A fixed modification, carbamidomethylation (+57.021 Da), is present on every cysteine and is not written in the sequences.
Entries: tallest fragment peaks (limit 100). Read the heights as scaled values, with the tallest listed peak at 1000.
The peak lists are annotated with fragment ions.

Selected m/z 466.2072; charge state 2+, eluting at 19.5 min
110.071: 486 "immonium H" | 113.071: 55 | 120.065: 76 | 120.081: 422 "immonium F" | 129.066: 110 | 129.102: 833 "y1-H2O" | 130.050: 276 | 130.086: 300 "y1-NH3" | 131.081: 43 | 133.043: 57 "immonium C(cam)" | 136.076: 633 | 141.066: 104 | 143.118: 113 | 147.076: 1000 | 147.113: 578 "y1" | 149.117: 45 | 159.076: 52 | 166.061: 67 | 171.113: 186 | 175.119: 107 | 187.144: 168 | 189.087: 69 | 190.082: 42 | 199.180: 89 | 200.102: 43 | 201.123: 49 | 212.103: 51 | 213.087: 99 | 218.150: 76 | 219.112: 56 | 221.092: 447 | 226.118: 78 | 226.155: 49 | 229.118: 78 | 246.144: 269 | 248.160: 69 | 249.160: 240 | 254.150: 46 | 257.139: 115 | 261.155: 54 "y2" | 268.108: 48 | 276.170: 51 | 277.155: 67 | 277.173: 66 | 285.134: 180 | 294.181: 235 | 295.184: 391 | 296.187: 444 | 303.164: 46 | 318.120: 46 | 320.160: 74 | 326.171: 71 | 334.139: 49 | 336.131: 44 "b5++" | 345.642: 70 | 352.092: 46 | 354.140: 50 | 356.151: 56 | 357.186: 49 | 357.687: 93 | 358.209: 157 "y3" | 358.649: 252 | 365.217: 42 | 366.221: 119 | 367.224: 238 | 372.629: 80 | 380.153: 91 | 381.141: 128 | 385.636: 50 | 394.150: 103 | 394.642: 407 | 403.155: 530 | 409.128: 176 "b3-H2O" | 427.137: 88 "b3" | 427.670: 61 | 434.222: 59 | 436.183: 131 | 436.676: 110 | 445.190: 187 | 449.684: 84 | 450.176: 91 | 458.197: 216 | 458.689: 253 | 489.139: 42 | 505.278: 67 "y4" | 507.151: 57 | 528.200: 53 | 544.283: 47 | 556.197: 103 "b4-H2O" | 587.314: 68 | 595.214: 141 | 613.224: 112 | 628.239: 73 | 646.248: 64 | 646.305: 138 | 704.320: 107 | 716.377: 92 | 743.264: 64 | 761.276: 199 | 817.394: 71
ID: ECHFPNK (prob. 50%)

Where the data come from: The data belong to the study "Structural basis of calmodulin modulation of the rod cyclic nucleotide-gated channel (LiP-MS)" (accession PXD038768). Sample from Bos taurus. Peptides were produced with trypsin as the protease. Spectra were acquired by HCD fragmentation; the instrument was Orbitrap Exploris 480.